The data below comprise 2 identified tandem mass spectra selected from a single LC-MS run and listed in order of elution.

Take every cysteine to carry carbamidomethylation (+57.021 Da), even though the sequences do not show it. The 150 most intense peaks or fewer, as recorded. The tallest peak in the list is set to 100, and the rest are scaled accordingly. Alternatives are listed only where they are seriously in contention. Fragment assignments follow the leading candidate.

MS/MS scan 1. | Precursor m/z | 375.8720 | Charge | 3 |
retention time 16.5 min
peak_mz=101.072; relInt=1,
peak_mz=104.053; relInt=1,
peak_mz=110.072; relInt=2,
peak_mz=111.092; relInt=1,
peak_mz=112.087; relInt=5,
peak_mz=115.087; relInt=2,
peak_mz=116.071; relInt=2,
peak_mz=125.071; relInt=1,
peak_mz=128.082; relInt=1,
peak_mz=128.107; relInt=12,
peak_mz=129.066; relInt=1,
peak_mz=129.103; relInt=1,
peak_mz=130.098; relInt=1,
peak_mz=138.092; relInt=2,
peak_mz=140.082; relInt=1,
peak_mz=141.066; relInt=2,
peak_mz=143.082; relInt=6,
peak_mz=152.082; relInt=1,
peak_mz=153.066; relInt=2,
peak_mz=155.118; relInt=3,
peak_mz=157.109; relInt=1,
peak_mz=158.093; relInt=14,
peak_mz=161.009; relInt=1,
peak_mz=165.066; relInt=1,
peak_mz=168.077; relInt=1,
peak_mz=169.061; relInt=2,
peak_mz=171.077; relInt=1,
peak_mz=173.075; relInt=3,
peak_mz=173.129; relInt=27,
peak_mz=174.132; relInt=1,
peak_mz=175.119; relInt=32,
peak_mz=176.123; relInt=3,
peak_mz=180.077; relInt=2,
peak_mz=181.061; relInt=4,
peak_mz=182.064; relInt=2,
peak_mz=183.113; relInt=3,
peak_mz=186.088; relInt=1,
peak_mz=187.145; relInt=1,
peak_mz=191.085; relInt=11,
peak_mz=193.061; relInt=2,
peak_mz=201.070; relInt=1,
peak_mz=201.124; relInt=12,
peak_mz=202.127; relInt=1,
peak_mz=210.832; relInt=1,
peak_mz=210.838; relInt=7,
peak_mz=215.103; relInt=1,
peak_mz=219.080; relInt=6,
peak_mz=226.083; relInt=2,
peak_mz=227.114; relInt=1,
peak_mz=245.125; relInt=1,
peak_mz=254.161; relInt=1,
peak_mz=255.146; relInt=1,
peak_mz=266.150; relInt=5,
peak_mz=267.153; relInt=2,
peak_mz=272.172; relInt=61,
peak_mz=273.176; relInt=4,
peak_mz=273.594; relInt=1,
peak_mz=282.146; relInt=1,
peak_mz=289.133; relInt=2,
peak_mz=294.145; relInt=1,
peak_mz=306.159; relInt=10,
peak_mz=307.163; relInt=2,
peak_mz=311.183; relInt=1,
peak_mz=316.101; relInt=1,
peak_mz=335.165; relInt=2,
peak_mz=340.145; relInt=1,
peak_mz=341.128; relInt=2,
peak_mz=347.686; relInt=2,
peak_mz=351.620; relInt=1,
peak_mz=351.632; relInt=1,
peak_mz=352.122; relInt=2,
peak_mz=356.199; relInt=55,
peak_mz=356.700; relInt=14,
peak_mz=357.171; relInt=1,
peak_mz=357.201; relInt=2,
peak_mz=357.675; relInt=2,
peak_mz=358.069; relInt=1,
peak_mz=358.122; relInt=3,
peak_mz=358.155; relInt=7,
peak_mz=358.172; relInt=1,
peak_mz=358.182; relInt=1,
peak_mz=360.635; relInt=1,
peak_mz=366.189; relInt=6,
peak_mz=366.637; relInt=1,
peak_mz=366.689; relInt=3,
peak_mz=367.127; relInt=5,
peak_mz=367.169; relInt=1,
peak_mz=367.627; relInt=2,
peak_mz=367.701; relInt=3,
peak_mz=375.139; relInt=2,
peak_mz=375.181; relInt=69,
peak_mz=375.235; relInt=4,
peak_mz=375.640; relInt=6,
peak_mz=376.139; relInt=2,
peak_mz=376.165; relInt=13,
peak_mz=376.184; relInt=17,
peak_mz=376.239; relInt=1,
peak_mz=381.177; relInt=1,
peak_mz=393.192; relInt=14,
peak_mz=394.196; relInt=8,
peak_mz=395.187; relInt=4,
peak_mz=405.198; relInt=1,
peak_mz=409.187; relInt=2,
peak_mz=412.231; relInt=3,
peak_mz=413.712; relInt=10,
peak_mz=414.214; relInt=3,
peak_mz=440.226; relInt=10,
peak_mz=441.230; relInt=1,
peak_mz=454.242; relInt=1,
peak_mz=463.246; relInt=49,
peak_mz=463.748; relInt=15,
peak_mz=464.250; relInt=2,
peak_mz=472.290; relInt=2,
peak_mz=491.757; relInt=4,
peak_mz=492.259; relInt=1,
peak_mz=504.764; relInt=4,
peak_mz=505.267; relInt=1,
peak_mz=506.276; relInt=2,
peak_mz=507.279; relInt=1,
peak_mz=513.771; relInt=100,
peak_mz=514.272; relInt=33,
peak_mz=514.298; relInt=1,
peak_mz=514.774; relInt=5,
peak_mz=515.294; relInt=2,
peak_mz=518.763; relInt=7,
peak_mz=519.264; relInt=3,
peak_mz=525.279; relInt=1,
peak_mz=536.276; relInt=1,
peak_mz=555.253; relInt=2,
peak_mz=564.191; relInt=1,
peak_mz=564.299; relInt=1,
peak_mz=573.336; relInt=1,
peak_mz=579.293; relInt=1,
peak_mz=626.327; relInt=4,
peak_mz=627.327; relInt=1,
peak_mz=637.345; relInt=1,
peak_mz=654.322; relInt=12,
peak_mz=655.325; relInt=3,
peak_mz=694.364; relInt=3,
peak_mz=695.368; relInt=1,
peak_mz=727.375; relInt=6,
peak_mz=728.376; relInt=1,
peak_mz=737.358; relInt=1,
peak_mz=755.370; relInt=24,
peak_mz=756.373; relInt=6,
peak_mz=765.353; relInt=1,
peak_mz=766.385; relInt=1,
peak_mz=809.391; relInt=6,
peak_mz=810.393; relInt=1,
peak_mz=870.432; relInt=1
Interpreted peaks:
- y1, 175.119
- y2, 272.172
- y6^2, 356.199
- y7^2, 413.712
- y8^2, 463.246
- y9^2, 513.771
- b2, 201.124
- y1-H2O, 157.109
- y1-NH3, 158.093
- y2-H2O, 254.161
- y2-NH3, 255.146
- y5-NH3, 637.345
- y6-NH3, 694.364
- y6-NH3^2, 347.686
- y7-NH3, 809.391
- y7-NH3^2, 405.198
- y8-H2O^2, 454.242
- y9-H2O^2, 504.764
- b2-H2O, 183.113
- a2, 173.129
- VD internal, 215.103
- GPR internal, 311.183
- GPRE internal, 440.226
- Imm-R-NH3, 112.087
- a2 isotope, 174.132
- y1 isotope, 176.123
- b2 isotope, 202.127
- y2 isotope, 273.176
- y6^2 isotope, 356.700
- y6^2 2nd isotope, 357.201
- y7^2 isotope, 414.214
- GPRE internal isotope, 441.230
- y8^2 isotope, 463.748
- y8^2 2nd isotope, 464.250
- y9-H2O^2 isotope, 505.267
- y9^2 isotope, 514.272
- y9^2 2nd isotope, 514.774
- y6-NH3 isotope, 695.368
- y7-NH3 isotope, 810.393
Peptide matches:
1. VTVDGPREPR (very strong)
Formula: C47H80N16O16
Precursor error: +0.3 ppm
Residues the ladder does not order: G5-E8

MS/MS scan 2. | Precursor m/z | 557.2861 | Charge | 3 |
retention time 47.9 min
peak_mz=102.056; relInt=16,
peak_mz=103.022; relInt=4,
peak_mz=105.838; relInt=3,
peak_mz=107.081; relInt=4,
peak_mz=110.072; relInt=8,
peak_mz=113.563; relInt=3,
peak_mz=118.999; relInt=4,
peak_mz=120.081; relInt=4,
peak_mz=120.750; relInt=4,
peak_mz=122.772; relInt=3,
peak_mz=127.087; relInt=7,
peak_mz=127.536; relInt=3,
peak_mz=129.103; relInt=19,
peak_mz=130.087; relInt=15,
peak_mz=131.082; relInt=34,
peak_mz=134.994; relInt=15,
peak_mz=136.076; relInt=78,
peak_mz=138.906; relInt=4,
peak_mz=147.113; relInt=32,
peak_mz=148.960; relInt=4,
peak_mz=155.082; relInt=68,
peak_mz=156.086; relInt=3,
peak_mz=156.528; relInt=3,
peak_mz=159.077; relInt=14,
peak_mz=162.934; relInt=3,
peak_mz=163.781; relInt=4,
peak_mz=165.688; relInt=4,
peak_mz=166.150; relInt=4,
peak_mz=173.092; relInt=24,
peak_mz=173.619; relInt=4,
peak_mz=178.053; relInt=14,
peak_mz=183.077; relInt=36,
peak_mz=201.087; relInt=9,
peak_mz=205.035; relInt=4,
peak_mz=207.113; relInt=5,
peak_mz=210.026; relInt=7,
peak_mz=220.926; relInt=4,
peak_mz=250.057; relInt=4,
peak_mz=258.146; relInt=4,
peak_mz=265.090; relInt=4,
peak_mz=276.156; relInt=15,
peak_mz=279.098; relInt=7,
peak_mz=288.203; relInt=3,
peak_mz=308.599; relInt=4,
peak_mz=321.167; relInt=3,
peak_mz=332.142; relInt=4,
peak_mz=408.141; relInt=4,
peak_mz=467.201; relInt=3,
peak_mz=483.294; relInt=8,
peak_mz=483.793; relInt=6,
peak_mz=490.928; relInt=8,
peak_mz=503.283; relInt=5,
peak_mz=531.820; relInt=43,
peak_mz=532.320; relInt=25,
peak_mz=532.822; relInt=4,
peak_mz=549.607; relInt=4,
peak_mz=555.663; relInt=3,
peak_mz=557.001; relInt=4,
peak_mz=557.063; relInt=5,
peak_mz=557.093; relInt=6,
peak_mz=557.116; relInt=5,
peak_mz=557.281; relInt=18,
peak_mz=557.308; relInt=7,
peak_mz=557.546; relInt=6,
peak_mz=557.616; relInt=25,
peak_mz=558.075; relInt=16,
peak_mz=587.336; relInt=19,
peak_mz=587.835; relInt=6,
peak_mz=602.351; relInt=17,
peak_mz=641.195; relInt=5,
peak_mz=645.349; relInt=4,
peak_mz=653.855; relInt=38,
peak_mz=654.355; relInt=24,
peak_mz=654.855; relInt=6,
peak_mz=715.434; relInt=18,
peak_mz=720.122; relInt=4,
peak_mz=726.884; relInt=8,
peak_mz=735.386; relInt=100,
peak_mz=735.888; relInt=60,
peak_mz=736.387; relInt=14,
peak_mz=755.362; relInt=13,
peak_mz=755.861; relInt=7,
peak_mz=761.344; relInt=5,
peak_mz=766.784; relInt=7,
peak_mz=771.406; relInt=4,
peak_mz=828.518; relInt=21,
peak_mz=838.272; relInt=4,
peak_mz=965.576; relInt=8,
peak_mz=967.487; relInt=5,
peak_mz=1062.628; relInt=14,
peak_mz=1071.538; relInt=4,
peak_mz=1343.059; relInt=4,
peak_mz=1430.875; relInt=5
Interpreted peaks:
- y1, 147.113
- y2, 276.156
- y4, 503.283
- y5, 602.351
- y6, 715.434
- y7, 828.518
- y8, 965.576
- y8^2, 483.294
- y9, 1062.628
- y9^2, 531.820
- y11^2, 653.855
- y12^2, 735.386
- b2, 201.087
- y1-H2O, 129.103
- y1-NH3, 130.087
- y2-H2O, 258.146
- y10-H2O^2, 587.336
- b2-H2O, 183.077
- a1, 102.056
- a2, 173.092
- YD internal, 279.098
- YDE internal, 408.141
- Imm-H, 110.072
- Imm-Y, 136.076
- y8^2 isotope, 483.793
- y9^2 isotope, 532.320
- y9^2 2nd isotope, 532.822
- y10-H2O^2 isotope, 587.835
- y11^2 isotope, 654.355
- y11^2 2nd isotope, 654.855
- y12^2 isotope, 735.888
- y12^2 2nd isotope, 736.387
Peptide matches:
1. (ac)-SAYDEPHLLVNIEK (very strong)
Formula: C75H116N18O25
Precursor error: +0.3 ppm
Protein: Myb/SANT-like DNA-binding domain-containing protein 4 (MSANTD4, Q8NCY6)
Residues the ladder does not order: S1-A2, D4-E5, N11-I12

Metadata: This sample is of Homo sapiens origin. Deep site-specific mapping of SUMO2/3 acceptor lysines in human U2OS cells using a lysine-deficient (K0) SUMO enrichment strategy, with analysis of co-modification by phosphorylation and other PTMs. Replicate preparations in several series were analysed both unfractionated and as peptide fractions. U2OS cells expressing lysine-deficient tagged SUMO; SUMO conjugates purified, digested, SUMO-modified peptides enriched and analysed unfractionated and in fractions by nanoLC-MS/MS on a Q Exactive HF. Experimental condition: strain: U2OS; material: cells; method: Q Exactive HF; fraction: F2. The protease used was trypsin. Fragmentation = HCD.